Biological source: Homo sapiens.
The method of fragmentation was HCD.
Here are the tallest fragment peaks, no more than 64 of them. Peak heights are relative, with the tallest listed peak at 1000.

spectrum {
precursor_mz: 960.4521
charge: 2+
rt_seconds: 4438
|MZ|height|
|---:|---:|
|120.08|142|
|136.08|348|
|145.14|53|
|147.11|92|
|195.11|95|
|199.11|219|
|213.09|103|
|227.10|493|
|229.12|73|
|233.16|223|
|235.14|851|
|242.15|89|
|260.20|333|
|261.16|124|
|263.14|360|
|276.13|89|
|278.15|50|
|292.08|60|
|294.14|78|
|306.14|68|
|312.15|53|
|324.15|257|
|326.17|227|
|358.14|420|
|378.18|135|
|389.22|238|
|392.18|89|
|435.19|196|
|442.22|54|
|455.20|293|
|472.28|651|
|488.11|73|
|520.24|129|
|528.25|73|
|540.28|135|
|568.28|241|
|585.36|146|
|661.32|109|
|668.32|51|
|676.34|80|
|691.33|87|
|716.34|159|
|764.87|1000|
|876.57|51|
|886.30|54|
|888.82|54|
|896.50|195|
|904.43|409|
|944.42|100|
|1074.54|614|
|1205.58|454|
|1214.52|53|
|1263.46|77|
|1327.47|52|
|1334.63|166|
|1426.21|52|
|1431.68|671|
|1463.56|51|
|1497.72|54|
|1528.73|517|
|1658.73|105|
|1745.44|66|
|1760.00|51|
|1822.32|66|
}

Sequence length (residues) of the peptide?
A total of 16 residues.

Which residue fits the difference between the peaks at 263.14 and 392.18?
Gap: 129.04 | Match: glutamine (Q) with deamidation | Residue mass: 129.04

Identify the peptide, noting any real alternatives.
YVQ[Deamidated]PPEMIGPMRPEQF, probability 99%

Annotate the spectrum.
120.08 immonium F; 136.08 immonium Y; 195.11 internal-PP; 199.11 internal-Q[Deamidated]P-CO; 227.10 internal-Q[Deamidated]P; 229.12 internal-VQ[Deamidated]; 235.14 a2; 263.14 b2; 276.13 y2-H2O; 294.14 y2; 324.15 internal-Q[Deamidated]PP; 326.17 internal-VQ[Deamidated]P; 358.14 internal-PEM; 392.18 b3; 442.22 internal-GPMR; 455.20 internal-PPEM; 520.24 y4; 528.25 internal-PEMIG; 568.28 internal-PPEMI; 676.34 y5; 716.34 y12²⁺; 764.87 y13²⁺; 904.43 y7; 944.42 y8-NH3; 1074.54 y9; 1205.58 y10; 1334.63 y11; 1431.68 y12; 1497.72 b13; 1528.73 y13

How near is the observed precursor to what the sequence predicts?
Calc. m/z 960.4551, error -3.2 ppm.

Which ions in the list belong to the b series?
b2, b3 and b13.

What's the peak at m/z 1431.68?
Assignment for m/z 1431.68: y12, i.e. the last 12 residues (PEMIGPMRPEQF), charge 1+.